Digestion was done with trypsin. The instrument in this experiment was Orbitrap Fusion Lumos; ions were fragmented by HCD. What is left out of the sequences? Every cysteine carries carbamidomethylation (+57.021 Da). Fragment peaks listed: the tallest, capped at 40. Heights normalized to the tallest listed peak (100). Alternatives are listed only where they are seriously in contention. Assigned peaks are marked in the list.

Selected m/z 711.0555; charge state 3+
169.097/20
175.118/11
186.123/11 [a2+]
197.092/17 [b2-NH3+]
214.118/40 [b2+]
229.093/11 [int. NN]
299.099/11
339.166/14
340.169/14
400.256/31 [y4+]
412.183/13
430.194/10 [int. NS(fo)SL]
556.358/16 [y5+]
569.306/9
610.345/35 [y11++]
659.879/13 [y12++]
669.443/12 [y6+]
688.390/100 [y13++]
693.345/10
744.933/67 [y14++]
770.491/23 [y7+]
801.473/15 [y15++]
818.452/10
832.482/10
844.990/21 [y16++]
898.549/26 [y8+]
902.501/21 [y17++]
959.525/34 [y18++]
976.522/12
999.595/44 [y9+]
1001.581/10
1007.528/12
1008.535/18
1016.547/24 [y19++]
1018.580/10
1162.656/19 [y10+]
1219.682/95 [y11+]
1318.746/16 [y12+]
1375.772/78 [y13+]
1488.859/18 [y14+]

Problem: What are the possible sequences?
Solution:
1) VNNS(fo)SLIGVGYTQTLRPGVK (0.85)